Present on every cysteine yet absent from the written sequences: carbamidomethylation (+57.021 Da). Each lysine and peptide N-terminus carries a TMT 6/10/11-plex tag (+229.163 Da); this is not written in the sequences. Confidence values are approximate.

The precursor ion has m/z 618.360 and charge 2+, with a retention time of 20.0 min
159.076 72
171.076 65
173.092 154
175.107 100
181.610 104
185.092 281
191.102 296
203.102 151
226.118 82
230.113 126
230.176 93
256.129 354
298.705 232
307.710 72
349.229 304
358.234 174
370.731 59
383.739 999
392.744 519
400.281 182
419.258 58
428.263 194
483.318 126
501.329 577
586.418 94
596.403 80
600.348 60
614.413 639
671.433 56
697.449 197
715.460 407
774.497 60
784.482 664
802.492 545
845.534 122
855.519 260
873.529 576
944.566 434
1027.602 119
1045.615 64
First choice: GITITSAATTA
Match confidence: 0.99
PTMs: only the fixed ones
Chemical formula: C50[13C]4H95N12[15N]O19
Intensity explained: 65%
Backbone bonds with an ion: 8 of 10
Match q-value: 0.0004
From protein: Elongation factor G (fusA, P0A6N0)
Cleavage: one end was not made by the enzyme
Ion assignments: b6-H2O (784.482), b4 (614.413), b3 (501.329), b7 (873.529), b6 (802.492), b8 (944.566), b5 (715.460), y2 (191.102), int. TT-H2O (185.092), b7-H2O (855.519), b5-H2O (697.449), b2 (400.281), y2-H2O (173.092), int. TT (203.102), b3-H2O (483.318), int. SAA (230.113), a7 (845.534), b9-H2O (1027.602), int. TT-CO (175.107), a4 (586.418), b4-H2O (596.403), int. SA (159.076), b9 (1045.615), a6 (774.497)

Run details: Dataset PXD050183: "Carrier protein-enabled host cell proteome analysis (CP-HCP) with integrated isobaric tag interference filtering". This one is from Escherichia coli. Experimental condition: strain: DH5-alpha; material: cell lysate digest; medium: LB broth. Proteins were cut into peptides with trypsin. For these measurements the instrument was Orbitrap Fusion and fragmentation was done by HCD.